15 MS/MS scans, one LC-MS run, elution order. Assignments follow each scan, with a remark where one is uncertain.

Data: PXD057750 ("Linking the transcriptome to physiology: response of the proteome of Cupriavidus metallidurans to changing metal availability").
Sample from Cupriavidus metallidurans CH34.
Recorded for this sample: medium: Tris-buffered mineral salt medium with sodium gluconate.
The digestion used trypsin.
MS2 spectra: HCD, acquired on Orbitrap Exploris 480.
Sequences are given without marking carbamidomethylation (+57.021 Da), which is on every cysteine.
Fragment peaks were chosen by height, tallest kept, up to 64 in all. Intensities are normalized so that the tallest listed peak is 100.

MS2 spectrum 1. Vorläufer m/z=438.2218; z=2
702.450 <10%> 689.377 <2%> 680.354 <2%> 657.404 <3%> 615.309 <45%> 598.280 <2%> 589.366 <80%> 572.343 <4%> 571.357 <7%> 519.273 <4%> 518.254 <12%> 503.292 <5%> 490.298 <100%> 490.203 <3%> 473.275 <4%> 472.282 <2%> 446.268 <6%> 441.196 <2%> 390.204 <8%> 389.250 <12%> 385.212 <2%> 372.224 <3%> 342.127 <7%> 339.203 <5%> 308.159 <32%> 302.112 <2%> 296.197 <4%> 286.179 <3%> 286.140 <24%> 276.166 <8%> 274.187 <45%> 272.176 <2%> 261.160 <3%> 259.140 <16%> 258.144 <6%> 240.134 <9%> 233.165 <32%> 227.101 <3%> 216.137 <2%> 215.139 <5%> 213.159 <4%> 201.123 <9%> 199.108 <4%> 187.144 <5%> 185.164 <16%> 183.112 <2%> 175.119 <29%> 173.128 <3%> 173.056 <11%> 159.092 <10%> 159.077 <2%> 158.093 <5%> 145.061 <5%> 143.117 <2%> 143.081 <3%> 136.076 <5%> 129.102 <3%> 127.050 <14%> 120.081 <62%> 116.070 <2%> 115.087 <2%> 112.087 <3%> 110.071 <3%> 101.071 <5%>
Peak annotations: 112.087 Imm-R-NH3, 158.093 y1-NH3, 159.077 a2, 159.092 Imm-W, 175.119 y1, 390.204 y4, 503.292 y5, 689.377 y6
Best candidate: ADWLSGAR (fair)
Measured neutral mass: 874.429 Da
Probable second peptide in the scan: GDIVTLTR, charge 2, m/z 437.75; its peaks: 173.056 b2, 276.166 y2, 286.140 b3, 389.250 y3, 490.298 y4, 589.366 y5, 702.450 y6

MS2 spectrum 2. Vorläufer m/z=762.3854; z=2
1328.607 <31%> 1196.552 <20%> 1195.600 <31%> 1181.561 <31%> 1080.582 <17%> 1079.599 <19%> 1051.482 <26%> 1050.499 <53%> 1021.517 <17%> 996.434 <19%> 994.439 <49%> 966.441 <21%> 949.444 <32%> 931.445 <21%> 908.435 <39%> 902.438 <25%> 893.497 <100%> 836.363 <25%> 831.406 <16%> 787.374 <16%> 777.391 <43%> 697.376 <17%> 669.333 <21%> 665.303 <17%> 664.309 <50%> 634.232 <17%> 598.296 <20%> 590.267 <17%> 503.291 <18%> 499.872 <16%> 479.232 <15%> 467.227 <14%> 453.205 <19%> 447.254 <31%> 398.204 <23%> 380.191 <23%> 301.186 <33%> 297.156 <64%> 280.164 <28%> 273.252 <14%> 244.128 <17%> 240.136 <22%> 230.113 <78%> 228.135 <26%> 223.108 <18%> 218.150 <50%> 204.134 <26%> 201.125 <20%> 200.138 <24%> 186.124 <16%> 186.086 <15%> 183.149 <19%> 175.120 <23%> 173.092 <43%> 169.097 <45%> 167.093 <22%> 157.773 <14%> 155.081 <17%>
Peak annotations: 155.081 b2-H2O, 173.092 b2, 186.124 y2-H2O, 204.134 y2, 228.135 internal AGV, 230.113 b3, 244.128 internal GVS, 380.191 y8-H2O^2, 398.204 b5-H2O, 479.232 y5, 590.267 y6-NH3, 598.296 y12^2, 664.309 y7, 777.391 y8, 908.435 y9, 1021.517 y10
Best candidate: TAGVSSIMIGQSGMGK (good)
Calculated mass: 1522.7483 Da; Bond coverage: 9 of 15; Measured neutral mass: 1522.756 Da

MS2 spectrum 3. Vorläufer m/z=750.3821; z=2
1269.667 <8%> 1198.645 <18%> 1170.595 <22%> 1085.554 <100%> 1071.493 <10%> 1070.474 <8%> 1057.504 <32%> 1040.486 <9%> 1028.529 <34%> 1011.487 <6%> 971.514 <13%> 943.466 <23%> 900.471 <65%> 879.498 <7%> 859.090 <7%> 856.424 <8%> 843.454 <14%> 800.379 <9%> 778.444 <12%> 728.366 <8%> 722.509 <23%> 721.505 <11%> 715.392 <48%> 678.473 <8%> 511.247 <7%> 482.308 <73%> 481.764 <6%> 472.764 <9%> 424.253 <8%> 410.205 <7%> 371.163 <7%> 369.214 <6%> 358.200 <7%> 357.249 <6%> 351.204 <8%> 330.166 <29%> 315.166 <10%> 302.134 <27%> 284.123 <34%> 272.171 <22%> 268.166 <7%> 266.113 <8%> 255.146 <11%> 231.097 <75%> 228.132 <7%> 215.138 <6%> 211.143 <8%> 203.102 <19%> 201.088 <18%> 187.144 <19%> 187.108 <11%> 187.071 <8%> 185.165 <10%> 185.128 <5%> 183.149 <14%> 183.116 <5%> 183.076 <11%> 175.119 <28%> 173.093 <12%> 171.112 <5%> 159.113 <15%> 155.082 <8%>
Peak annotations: 175.119 y1, 203.102 a2, 231.097 b2, 255.146 y2-NH3, 272.171 y2, 315.166 internal LNS, 330.166 b3, 482.308 y4, 728.366 y6, 856.424 y7, 943.466 y8, 1040.486 y9-NH3, 1057.504 y9, 1170.595 y10, 1269.667 y11
Best candidate: TEVLNSQMDPIPR (firm)
Calculated mass: 1498.7450 Da; Bond coverage: 9 of 12; Measured neutral mass: 1498.750 Da
Probable second peptide in the scan: EATLGGAGGAPCGLLR, charge 2, m/z 750.39; its peaks: 201.088 b2, 302.134 b3, 715.392 y6, 843.454 y8, 900.471 y9, 971.514 y10, 1028.529 y11, 1085.554 y12

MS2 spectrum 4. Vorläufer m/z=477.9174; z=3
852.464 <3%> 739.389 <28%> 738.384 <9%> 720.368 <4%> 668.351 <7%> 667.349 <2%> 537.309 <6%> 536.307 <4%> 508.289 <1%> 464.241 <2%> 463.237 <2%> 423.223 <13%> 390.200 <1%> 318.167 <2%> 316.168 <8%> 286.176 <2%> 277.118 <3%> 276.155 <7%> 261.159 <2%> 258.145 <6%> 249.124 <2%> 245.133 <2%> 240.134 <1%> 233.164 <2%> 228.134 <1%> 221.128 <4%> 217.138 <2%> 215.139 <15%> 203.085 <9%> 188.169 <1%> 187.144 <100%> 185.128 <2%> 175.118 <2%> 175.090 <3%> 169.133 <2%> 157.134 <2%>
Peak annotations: 175.118 y1, 221.128 a2, 249.124 b2, 508.289 y4, 720.368 y6
Best candidate: TFLNVHPDFVSR (tentative)
Measured neutral mass: 1430.730 Da
Probable second peptide in the scan: TLAMIFEK, charge 2, m/z 476.76; its peaks: 215.139 b2, 276.155 y2, 286.176 b3, 423.223 y3, 536.307 y4, 667.349 y5, 738.384 y6

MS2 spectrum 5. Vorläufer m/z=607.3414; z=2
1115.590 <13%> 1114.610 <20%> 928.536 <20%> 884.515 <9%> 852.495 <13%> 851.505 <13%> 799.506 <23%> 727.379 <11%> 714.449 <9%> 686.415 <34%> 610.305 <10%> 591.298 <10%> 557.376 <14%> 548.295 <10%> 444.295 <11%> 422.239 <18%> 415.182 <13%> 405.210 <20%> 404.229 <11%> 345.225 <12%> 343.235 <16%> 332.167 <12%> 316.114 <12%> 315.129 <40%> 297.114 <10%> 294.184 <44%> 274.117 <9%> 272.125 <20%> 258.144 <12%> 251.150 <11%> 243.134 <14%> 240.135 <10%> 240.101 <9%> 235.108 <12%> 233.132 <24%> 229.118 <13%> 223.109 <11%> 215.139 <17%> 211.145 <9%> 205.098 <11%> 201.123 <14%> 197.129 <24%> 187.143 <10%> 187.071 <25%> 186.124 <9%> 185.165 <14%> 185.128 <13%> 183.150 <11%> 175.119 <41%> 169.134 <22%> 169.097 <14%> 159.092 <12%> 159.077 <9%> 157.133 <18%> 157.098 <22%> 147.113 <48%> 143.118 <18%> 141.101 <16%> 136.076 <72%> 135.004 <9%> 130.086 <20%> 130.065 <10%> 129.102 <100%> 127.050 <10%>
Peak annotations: none made
Best candidate: no confident match
Measured neutral mass: 1212.668 Da

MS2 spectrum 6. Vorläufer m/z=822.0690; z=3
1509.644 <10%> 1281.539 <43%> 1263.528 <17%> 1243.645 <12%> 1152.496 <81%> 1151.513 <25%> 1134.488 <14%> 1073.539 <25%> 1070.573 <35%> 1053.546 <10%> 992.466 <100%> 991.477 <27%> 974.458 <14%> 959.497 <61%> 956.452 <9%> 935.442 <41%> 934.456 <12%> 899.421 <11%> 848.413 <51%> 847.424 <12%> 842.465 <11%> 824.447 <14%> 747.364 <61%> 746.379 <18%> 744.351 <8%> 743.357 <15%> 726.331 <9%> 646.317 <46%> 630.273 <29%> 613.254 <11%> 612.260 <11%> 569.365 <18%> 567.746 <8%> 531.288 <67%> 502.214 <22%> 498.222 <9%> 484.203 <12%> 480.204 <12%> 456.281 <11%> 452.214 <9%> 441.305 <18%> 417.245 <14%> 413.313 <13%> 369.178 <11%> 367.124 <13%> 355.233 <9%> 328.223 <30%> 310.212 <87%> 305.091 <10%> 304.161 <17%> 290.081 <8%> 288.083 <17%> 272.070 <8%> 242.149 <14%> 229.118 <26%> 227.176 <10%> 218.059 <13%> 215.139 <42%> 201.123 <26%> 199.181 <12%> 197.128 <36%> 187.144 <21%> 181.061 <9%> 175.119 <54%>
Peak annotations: none made
Best candidate: unidentified
Measured neutral mass: 2463.185 Da

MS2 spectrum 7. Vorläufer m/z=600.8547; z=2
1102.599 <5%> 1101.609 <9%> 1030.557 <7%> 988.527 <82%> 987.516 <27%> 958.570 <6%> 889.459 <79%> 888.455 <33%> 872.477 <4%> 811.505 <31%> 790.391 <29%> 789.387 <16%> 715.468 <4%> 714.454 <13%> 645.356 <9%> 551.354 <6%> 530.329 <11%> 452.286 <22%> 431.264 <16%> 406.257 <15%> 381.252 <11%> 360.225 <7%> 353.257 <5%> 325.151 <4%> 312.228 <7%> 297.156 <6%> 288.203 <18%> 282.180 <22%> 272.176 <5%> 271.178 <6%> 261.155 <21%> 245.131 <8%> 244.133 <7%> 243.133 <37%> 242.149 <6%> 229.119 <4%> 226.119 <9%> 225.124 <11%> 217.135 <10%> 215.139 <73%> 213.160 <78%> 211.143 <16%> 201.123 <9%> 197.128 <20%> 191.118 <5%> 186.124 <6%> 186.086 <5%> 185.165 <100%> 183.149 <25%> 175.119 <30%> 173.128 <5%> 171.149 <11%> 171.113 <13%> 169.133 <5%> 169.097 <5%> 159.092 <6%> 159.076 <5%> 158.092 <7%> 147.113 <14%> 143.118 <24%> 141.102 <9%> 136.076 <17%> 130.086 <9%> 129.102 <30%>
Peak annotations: 129.102 y1-H2O, 130.086 y1-NH3, 147.113 y1, 215.139 a2, 225.124 b2-H2O, 242.149 internal AVA, 243.133 b2, 244.133 y2-NH3, 261.155 y2, 282.180 internal PLA, 360.225 y3, 381.252 internal PLAV, 406.257 y8^2, 431.264 y4, 452.286 internal PLAVA, 530.329 y5, 551.354 internal PLAVAV, 714.454 y7, 811.505 y8, 958.570 y9
Best candidate: ELFPLAVAVNK (firm)
Calculated mass: 1199.6914 Da; Bond coverage: 8 of 10; Measured neutral mass: 1199.695 Da

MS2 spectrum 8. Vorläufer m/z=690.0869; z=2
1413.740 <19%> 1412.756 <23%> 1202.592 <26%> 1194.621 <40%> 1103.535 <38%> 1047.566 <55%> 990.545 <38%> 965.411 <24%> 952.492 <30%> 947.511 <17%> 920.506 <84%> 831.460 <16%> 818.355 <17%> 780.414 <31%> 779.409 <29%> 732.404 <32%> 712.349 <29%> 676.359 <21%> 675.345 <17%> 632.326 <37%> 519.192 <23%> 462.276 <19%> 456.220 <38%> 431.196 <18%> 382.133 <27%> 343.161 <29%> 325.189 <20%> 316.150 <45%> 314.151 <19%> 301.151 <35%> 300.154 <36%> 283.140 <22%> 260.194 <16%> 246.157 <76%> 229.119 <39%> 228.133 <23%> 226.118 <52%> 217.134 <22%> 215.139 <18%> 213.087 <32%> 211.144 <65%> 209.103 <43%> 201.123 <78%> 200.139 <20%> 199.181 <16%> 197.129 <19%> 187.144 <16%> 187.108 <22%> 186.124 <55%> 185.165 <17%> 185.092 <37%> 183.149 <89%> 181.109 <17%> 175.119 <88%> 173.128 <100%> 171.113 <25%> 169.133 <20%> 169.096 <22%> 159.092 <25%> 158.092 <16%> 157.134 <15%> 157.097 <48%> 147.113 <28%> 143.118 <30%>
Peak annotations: none made
Best candidate: no reliable match
Measured neutral mass: 1378.159 Da

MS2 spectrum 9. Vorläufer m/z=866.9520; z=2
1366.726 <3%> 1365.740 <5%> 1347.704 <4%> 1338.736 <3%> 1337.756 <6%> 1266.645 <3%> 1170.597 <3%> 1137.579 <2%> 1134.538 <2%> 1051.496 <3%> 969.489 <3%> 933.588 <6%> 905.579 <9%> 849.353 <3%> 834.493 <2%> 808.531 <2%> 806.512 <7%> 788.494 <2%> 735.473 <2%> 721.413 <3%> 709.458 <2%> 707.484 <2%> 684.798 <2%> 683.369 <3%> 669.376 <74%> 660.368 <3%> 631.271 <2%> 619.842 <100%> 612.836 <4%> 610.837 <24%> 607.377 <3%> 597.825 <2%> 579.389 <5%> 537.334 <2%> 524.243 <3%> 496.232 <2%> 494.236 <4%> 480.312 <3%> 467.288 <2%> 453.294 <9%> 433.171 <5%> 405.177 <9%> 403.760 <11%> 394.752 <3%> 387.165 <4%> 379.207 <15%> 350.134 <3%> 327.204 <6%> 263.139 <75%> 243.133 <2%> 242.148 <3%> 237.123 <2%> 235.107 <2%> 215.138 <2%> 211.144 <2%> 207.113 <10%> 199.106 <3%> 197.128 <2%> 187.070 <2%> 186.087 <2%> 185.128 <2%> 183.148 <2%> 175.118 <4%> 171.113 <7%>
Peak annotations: none made
Best candidate: unknown
Measured neutral mass: 1731.889 Da

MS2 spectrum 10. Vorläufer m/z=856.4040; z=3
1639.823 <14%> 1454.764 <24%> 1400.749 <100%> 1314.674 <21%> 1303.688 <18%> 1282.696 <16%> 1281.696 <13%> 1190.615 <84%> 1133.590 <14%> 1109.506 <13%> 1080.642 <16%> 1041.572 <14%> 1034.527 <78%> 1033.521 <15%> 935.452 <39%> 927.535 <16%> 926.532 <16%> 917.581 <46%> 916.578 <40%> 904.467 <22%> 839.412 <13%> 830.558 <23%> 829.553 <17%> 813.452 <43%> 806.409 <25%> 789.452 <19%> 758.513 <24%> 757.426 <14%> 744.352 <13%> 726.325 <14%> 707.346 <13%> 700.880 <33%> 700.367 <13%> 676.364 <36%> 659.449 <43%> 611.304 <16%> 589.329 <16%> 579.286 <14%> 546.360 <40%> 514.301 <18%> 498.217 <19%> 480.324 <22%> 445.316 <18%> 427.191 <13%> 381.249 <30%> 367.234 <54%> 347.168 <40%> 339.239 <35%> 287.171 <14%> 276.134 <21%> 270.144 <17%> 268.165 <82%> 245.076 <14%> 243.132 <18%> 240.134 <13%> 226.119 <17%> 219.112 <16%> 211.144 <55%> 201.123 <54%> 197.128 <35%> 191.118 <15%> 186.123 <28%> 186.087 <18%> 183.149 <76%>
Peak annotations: 589.329 y5, 611.304 y11^2, 676.364 y6, 789.452 y7, 904.467 y8, 1033.521 y9
Best candidate: MFPQWELVEADSTEDISATEIR (good)
Calculated mass: 2566.1897 Da; Bond coverage: 6 of 21; Measured neutral mass: 2566.190 Da

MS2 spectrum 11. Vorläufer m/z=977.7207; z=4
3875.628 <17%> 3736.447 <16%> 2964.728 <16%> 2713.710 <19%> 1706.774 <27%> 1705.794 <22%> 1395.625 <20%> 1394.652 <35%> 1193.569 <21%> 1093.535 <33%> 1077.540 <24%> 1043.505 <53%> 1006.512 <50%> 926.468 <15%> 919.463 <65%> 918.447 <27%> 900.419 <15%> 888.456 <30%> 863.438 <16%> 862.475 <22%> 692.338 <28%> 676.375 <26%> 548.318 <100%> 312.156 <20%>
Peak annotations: 312.156 internal VPD, 548.318 y4, 676.375 y5, 919.463 y7, 1006.512 y8, 1043.505 b20-H2O^2, 1077.540 y9, 1093.535 b21-NH3^2, 1394.652 y12, 1705.794 y15
Best candidate: LHPSPANALTGTGFHCLDLTVPDVSDDASGWQPIYR (tentative)
Measured neutral mass: 3906.854 Da

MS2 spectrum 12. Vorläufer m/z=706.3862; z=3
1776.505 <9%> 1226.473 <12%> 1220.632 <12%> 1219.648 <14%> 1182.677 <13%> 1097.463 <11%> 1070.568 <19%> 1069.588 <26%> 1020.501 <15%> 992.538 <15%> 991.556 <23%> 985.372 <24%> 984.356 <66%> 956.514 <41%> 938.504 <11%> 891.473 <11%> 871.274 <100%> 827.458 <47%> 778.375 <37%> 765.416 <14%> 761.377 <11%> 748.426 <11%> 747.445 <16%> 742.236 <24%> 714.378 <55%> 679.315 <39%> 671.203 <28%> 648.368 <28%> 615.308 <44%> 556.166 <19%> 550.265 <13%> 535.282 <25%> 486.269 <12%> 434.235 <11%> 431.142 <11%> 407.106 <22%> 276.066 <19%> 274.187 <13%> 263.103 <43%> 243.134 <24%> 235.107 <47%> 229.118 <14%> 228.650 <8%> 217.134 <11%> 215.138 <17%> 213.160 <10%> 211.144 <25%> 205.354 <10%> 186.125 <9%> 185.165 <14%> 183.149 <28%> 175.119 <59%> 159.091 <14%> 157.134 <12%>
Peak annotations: 175.119 y1, 235.107 a2, 263.103 b2, 434.235 y4, 535.282 y5, 648.368 y6, 747.445 y7, 938.504 b9-NH3, 991.556 y9, 1219.648 y12
Best candidate: DFVPIINVGGNPFVLTASTR (good)
Calculated mass: 2116.1317 Da; Bond coverage: 8 of 19; Measured neutral mass: 2116.137 Da

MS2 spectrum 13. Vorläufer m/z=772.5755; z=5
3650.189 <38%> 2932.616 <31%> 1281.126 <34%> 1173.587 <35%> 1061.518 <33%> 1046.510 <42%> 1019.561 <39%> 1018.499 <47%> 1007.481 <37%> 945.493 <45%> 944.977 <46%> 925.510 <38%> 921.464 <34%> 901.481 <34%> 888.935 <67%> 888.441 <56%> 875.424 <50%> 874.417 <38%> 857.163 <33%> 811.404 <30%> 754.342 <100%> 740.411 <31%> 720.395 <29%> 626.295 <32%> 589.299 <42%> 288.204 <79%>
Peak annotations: none made
Best candidate: unknown
Measured neutral mass: 3857.841 Da

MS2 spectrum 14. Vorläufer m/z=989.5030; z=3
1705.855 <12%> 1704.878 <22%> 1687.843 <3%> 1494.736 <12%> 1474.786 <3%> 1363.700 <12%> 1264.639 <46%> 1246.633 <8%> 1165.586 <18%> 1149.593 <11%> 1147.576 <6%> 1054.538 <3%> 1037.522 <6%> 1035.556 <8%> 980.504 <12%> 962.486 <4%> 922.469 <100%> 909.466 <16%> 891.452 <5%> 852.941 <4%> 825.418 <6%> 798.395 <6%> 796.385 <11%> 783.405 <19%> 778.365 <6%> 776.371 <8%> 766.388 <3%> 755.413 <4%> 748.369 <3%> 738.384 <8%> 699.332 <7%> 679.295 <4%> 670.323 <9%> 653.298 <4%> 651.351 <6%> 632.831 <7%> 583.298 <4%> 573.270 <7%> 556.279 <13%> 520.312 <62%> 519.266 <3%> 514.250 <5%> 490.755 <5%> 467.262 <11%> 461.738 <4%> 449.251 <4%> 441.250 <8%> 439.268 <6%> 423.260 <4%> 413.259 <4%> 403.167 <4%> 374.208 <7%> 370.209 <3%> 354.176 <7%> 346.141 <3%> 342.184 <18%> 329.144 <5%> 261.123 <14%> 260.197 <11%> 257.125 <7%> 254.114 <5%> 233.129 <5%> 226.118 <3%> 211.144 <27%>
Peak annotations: none made
Best candidate: unassigned
Measured neutral mass: 2965.487 Da

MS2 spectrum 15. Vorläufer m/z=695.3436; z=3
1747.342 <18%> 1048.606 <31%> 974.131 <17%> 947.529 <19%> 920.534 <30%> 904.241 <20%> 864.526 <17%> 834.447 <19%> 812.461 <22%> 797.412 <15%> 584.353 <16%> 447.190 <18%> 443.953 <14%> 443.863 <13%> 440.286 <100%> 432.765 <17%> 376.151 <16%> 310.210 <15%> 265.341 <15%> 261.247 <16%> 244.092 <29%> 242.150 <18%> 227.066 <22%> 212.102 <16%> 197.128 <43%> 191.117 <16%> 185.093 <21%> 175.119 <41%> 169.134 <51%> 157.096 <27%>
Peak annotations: none made
Best candidate: no peptide assigned
Measured neutral mass: 2083.009 Da